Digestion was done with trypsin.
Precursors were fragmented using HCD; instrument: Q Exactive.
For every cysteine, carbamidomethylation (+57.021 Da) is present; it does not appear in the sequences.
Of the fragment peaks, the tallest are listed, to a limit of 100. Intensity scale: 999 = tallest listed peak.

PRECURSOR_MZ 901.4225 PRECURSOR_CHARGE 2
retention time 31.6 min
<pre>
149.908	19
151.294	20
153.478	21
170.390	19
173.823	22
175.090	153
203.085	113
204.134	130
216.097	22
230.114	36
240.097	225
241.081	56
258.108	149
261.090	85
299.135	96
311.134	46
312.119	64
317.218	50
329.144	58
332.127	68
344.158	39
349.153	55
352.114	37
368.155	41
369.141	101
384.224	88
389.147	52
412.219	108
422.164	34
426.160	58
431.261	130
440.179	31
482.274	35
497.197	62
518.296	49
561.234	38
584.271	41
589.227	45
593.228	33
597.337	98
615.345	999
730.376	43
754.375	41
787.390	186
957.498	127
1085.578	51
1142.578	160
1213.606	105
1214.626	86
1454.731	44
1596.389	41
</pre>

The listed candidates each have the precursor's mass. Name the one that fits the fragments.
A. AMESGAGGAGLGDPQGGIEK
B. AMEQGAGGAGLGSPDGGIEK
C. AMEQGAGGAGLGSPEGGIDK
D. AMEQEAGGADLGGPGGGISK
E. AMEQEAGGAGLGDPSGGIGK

E, AMEQEAGGAGLGDPSGGIGK. Matching b and y ions: 2 for A, 2 for B, 2 for C, 9 for D and 13 for E.

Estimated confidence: 99%
Annotation: y7 = 615.345 | internal EQ-18 = 240.097 | y9 = 787.390 | y14 = 1142.578 | a2 = 175.090 | internal EQ = 258.108 | y2 = 204.134 | y5 = 431.261 | y11 = 957.498 | b2 = 203.085 | internal PSGGI = 412.219 | y15 = 1213.606 | y7-18 = 597.337 | internal PSGG = 299.135 | internal ME = 261.090 | b3 = 332.127 | internal QEA = 329.144 | internal MEQ = 389.147 | y3 = 317.218 | y6 = 518.296 | internal QEA-18 = 311.134 | b5 = 589.227 | y8 = 730.376 | a5 = 561.234 | internal EQ-28 = 230.114